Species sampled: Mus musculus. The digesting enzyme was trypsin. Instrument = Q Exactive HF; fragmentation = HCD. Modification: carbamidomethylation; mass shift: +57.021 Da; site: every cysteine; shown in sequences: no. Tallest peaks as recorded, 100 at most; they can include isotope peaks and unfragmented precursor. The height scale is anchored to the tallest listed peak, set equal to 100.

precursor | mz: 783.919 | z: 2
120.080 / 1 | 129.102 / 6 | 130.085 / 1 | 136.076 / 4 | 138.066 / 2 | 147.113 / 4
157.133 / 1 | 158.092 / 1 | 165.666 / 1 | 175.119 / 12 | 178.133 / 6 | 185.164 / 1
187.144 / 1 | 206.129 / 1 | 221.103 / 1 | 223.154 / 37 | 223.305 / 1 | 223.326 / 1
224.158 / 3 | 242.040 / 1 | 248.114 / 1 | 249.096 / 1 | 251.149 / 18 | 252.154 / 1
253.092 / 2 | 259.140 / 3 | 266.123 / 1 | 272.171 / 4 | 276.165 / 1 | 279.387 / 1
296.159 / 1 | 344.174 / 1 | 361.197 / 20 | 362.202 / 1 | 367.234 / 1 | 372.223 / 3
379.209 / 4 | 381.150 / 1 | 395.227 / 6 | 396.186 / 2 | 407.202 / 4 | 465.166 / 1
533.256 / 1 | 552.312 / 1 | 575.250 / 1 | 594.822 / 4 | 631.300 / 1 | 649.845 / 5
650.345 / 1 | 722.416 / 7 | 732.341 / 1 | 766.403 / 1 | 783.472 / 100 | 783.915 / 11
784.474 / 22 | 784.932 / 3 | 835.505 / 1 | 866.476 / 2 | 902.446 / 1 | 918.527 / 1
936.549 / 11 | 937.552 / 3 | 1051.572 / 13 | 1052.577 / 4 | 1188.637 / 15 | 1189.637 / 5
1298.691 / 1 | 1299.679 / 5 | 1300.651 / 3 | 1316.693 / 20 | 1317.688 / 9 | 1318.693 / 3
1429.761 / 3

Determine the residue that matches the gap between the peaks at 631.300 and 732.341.
The match is threonine (T): gap 101.041, residue mass 101.048.

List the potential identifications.
HIQHDTIGYLLTR, probability 99%

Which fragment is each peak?
| m/z | ion |
|---|---|
| 136.076 | Y immonium |
| 158.092 | y1-NH3 |
| 175.119 | y1 |
| 223.154 | a2 |
| 224.158 | a2 M+1 |
| 251.149 | b2 |
| 252.154 | b2 M+1 |
| 253.092 | internal HD |
| 259.140 | y2-NH3 |
| 266.123 | internal QH |
| 276.165 | y2 |
| 361.197 | b3-H2O |
| 362.202 | b3-H2O M+1 |
| 372.223 | y3-NH3 |
| 379.209 | b3 |
| 381.150 | internal QHD |
| 533.256 | b9++ |
| 594.822 | y10++ |
| 631.300 | b5 |
| 649.845 | y11-H2O++ |
| 650.345 | y11-H2O++ M+1 |
| 722.416 | y6 |
| 732.341 | b6 |
| 835.505 | y7 |
| 902.446 | b8 |
| 918.527 | y8-H2O |
| 936.549 | y8 |
| 937.552 | y8 M+1 |
| 1051.572 | y9 |
| 1052.577 | y9 M+1 |
| 1188.637 | y10 |
| 1189.637 | y10 M+1 |
| 1298.691 | y11-H2O |
| 1299.679 | y11-NH3 |
| 1316.693 | y11 |
| 1317.688 | y11 M+1 |
| 1318.693 | y11 M+2 |
| 1429.761 | y12 |